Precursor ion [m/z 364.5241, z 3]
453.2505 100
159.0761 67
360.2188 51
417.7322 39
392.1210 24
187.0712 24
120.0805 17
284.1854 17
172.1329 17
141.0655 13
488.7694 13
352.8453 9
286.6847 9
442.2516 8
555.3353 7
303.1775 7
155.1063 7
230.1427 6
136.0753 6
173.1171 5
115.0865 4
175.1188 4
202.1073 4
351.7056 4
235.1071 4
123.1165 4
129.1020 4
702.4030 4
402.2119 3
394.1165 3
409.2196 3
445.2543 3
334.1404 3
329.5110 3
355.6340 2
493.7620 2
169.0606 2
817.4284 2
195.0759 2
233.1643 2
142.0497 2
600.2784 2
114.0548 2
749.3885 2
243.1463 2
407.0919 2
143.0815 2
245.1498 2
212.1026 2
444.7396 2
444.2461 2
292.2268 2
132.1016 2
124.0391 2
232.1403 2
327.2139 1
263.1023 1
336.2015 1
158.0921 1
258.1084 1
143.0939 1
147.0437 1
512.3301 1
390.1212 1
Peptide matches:
* DAADFIRAGR	secure
Elemental formula: C46H74N16O15 | Cleavages seen: 9 of 9 | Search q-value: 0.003 | Protein match: Glycine amidinotransferase, mitochondrial (GATM, P50440) | Residues: 254-263 | Taxon: Homo sapiens | Measured neutral mass: 1090.550 Da
Fragment matches:
115.0865 AA-CO internal
120.0805 imm(F)
143.0815 AA internal
158.0921 y(1)-NH3
159.0761 a(2)
169.0606 b(2)-H2O
175.1188 y(1)
187.0712 b(2)
230.1427 y(4) 2+
232.1403 y(2)
235.1071 DF-CO internal
258.1084 b(3)
263.1023 DF internal
286.6847 y(5) 2+
303.1775 y(3)
334.1404 ADF internal
351.7056 y(6)-NH3 2+
360.2188 y(6) 2+
409.2196 y(7)-NH3 2+
417.7322 y(7) 2+
442.2516 y(4)-NH3
444.2461 y(8)-H2O 2+
444.7396 y(8)-NH3 2+
453.2505 y(8) 2+
488.7694 y(9) 2+
555.3353 y(5)-NH3
702.4030 y(6)-NH3
817.4284 y(7)-NH3

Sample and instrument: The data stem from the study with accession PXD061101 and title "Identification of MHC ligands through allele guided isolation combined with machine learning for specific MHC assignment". organism=Homo sapiens. Recorded for this sample: strain: LP-1; material: cell line MHC class I immunopeptides; extract: sequential acetonitrile elution (mix). The experiment did not involve protease digestion of the sample. Instrument = Q Exactive; fragmentation = HCD.